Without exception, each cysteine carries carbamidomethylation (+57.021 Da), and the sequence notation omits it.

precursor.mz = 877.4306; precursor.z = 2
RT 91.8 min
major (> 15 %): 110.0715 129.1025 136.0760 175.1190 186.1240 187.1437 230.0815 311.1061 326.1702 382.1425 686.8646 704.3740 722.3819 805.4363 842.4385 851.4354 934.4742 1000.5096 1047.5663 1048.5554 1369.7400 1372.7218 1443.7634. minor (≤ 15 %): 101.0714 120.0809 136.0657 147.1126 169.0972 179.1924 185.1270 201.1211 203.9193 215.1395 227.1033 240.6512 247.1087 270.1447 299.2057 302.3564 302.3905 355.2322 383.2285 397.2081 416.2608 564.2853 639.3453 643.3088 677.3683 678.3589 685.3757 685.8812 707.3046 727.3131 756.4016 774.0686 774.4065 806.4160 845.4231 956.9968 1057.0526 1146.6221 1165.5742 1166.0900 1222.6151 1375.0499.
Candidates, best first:
1) YM[+15.9949]APEVLEGAINFQR | 99%
Chemical formula: C78H120N20O24S
Theoretical neutral mass: 1752.8505 Da
Precursor mass error: -2.2 ppm
Share of listed intensity explained: 55%
Cleavages seen: 9 of 14
Assignments: 175.1190: y1; 564.2853: y4; 677.3683: y5; 805.4363: y7; 934.4742: y8; 1047.5663: y9; 1146.6221: y10; 1372.7218: y12; 686.8646: y12^2; 1443.7634: y13; 722.3819: y13^2; 311.1061: b2; 382.1425: b3; 707.3046: b6; 678.3589: y12-NH3^2; 247.1087: b2-CH4SO; 643.3088: b6-CH4SO; 169.0972: int AP; 185.1270: int AI; 227.1033: int PE; 326.1702: int PEV; 397.2081: int APEV; 101.0714: Q immonium; 120.0809: F immonium; 136.0760: Y immonium

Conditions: The sample derives from Homo sapiens. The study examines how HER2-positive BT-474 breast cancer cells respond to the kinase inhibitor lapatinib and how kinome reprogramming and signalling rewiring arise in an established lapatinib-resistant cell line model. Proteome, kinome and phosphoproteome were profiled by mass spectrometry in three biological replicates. Sample details: material: cultured breast cancer cells. enzyme=trypsin. Fragment ions were generated by HCD.